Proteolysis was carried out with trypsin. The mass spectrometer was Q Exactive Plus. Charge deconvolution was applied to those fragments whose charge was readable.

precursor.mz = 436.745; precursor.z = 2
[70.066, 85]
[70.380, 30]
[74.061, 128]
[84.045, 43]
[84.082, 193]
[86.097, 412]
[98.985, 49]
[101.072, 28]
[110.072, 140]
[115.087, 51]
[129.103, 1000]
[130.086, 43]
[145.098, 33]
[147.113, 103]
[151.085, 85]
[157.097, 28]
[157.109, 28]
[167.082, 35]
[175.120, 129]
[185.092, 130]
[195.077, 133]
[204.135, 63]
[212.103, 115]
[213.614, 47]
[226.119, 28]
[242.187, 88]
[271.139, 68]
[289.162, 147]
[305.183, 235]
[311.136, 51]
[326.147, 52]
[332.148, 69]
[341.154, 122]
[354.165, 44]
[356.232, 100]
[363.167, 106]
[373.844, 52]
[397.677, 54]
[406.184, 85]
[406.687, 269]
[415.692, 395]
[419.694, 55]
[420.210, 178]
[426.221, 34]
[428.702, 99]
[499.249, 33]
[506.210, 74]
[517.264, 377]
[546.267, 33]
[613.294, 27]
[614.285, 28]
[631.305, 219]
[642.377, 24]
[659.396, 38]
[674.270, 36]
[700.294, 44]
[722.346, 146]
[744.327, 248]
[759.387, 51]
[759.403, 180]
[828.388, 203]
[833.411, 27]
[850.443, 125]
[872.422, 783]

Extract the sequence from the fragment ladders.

From precursor m/z 436.745 and charge 2+, the neutral mass comes to 871.475 Da.

y series, C-terminal residue first, counted from water plus a proton (19.018):
y1 147.113: +128.095 = K
y2 204.135: +57.022 = G
y3 305.183: +101.048 = T
y4 420.210: +115.027 = perhaps D
y5 517.264: +97.054 = P
y6 631.305: +114.041 = N
y7 759.403: +128.098 = K
From the last y ion to the whole peptide (MH+): 113.08 = L/I

b ions read from the N-terminal end; the starting point is a proton (1.007):
b2 242.187: +241.180 = a gap (could be K + L/I, in either order)
b3 356.232: +114.045 = N

Combined: LKNP[115.027]TGK. These steps give only the mass of each gap. L = Leu or Ile.

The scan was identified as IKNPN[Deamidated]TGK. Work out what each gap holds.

The gap of 115.027 is N[Deamidated], calculated 115.027.
Whole peptide: calculated 871.476 Da, measured 871.475.

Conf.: very strong, 99%
Ions assigned: 70.066 -> immonium P, 74.061 -> immonium T, 84.082 -> immonium K-NH3, 86.097 -> immonium L/I, 129.103 -> y1-H2O, 130.086 -> y1-NH3, 147.113 -> y1, 204.135 -> y2, 242.187 -> b2, 305.183 -> y3, 356.232 -> b3, 420.210 -> y4, 499.249 -> y5-H2O, 517.264 -> y5, 613.294 -> y6-H2O, 614.285 -> y6-NH3, 631.305 -> y6, 759.403 -> y7